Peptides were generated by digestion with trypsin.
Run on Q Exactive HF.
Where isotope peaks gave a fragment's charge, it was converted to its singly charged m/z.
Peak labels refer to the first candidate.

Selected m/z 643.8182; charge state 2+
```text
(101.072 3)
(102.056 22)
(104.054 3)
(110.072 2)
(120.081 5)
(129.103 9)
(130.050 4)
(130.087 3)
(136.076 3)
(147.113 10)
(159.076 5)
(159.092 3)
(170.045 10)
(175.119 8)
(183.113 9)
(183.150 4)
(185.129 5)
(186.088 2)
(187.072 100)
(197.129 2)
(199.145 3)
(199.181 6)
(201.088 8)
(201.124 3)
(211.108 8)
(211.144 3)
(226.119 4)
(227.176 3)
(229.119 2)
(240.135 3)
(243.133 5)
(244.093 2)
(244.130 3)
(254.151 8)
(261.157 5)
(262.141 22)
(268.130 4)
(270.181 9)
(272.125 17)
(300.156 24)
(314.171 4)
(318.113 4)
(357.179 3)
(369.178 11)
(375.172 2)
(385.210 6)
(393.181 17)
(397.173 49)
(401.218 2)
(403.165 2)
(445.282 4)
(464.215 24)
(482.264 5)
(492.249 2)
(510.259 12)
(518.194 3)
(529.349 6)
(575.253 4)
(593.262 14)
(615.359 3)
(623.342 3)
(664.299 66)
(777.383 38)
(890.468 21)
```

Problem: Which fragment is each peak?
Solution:
y1 +K 147.113
y2 +D 262.141
y3 +M 393.181
y4 +A 464.215
y5 +E 593.262
y6 +A 664.299
y7 +I 777.383
y8 +L 890.468
b2 +(-17.03)-QV 211.108
b3 +G 268.130
b4 +E 397.173
b5 +L 510.259
b6 +I 623.342
y1-18 129.103
y1-17 130.087
y2-18 244.130
y3-18 375.172
y5-18 575.253
b5-18 492.249
a2 183.113
a3 240.135
a4 369.178
a5 482.264
GE-28 internal 159.076
IA internal 185.129
GE internal 187.072
LI-28 internal 199.181
AE internal 201.088
LI internal 227.176
EL internal 243.133
AEA internal 272.125
GEL internal 300.156
IAE internal 314.171
AMD internal 318.113
IAEA internal 385.210
AEAM internal 403.165
Imm-Q 101.072
Imm-E 102.056
Imm-M 104.054

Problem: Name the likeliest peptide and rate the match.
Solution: (-17.03)-QVGELIAEAMDK - 0.99

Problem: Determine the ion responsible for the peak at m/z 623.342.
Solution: That peak, m/z 623.342, is b6: the first 6 residues (QVGELI), charge 1+.